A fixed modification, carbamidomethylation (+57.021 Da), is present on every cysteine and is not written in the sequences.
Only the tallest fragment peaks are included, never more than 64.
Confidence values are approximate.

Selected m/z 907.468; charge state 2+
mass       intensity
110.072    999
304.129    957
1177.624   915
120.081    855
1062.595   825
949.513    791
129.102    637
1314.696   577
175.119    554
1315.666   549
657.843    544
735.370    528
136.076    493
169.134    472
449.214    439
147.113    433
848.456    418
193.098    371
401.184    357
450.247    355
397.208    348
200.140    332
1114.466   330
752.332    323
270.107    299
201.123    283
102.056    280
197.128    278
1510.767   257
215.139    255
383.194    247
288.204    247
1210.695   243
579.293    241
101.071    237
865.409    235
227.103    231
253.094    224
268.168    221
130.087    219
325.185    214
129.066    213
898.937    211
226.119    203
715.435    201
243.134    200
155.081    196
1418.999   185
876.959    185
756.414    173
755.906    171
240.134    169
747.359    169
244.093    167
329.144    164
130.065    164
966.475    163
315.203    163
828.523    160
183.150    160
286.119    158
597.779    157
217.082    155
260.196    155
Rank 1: [Formyl]-FQPVHDLTIGVEFGAR
Confidence: 0.80
Runners-up: something else, probability 0.20
Identified fragments: immonium H 110.072 | b2+ 304.129 | y11+ 1177.624 | immonium F 120.081 | y10+ 1062.595 | y9+ 949.513 | y12+ 1314.696 | y1+ 175.119 | y12++ 657.843 | y7+ 735.370 | internal PV-CO 169.134 | internal PVHD 449.214 | y8+ 848.456 | b3+ 401.184 | y4+ 450.247 | b6+ 752.332 | immonium E 102.056 | internal PV 197.128 | internal LT 215.139 | y5+ 579.293 | immonium Q 101.071 | b7+ 865.409 | internal HD 253.094 | internal QPV 325.185 | internal GA 129.066 | internal QP 226.119 | y14++ 13C 756.414 | y14++ 755.906 | b8+ 966.475 | b2-H2O+ 286.119

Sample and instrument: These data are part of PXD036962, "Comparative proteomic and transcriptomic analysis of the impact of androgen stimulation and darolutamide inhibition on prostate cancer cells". The sample under study is from Homo sapiens. Sample conditions: strain: VCaP; material: prostate cancer cell line. The sample was digested using trypsin. Spectra were recorded on Q Exactive Plus using HCD fragmentation.